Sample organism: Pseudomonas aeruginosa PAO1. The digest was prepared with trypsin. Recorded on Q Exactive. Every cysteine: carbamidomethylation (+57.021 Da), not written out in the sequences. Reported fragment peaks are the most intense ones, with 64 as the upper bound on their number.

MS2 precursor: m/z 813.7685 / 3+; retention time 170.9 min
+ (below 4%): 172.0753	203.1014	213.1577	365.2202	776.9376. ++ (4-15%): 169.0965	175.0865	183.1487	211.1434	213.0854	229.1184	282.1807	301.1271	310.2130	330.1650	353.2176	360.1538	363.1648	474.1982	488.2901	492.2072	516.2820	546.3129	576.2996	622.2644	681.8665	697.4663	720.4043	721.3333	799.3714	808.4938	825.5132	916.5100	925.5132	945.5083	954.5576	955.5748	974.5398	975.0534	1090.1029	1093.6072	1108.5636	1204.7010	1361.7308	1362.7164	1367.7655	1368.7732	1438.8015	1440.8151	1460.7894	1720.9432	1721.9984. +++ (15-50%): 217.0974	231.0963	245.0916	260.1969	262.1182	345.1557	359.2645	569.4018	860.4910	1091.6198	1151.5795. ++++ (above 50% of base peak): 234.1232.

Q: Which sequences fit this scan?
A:
1. NFTEVEPALAYLHEQGAPIVIK	99%

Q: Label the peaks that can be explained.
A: a2 234.1232 | b2 262.1182 | y16^2+ 860.4910 | y10 1091.6198 | b3-H2O 345.1557 | internal-TE 231.0963 | y2 260.1969 | y5 569.4018 | y3 359.2645 | b2-NH3 245.0916 | internal-PAL 282.1807 | internal-PALA 353.2176 | b4-H2O 474.1982 | y11 1204.7010 | y9 954.5576 | internal-PIV 310.2130 | internal-PI 211.1434 | internal-TEV 330.1650 | y13 1438.8015 | y18^2+ 974.5398 | b3 363.1648 | internal-PA 169.0965 | internal-EV 229.1184 | y12 1367.7655 | internal-PI-CO 183.1487 | y8-NH3 808.4938 | y10^2+ 546.3129 | y8 825.5132 | b4 492.2072 | internal-TE-H2O 213.0854 | internal-PALAY 516.2820 | internal-IV 213.1577 | internal-TE-CO 203.1014

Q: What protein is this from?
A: Phosphoribosylamine--glycine ligase (purD, Q9HUV8), residues 123 to 144.

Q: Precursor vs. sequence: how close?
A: Calc. m/z 813.7688, error -0.4 ppm.

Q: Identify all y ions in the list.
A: y2, y3, y5, y8, y9, y10, y11, y12, y13, y16 and y18.

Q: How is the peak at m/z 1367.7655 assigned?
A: The ion observed at m/z 1367.7655 is y12. It represents the last 12 residues (YLHEQGAPIVIK), charge 1+.